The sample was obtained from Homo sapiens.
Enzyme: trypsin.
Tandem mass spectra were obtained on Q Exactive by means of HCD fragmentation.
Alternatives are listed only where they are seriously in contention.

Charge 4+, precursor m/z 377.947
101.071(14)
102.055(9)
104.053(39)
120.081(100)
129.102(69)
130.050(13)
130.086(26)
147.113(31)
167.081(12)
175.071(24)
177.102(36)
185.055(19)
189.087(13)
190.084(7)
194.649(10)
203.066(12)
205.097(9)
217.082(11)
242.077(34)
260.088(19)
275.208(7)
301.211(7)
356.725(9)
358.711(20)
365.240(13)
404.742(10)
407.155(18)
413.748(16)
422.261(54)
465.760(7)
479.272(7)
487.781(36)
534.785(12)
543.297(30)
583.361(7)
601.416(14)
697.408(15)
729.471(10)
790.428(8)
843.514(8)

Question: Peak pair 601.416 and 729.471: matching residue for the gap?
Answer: The difference is 128.055, which corresponds to glutamine (Q), residue mass 128.059.

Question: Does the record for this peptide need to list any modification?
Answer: No, nothing to report.

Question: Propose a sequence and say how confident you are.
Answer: DSGFQMNQLRGKK, probability 0.99

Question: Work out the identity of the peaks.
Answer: imm Q (101.07), imm M (104.05), imm F (120.08), y1-H2O (129.10), y1-NH3 (130.09), y1 (147.11), a2 (175.07), int GF-CO (177.10), b2-H2O (185.06), b2 (203.07), int GF (205.10), b3-H2O (242.08), b3 (260.09), y2 (275.21), y5²⁺ (301.21), y6-NH3²⁺ (356.73), y6²⁺ (365.24), b4 (407.16), y7-NH3²⁺ (413.75), y7²⁺ (422.26), y8-NH3²⁺ (479.27), y8²⁺ (487.78), y9-NH3²⁺ (543.30), y5 (601.42), y6 (729.47), y7 (843.51)

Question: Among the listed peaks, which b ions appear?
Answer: b2, b3 and b4.

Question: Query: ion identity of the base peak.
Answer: m/z 120.081 = imm F; the immonium ion of phenylalanine.

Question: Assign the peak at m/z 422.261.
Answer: The m/z 422.261 peak is y7²⁺, meaning the last 7 residues (NQLRGKK), charge 2+.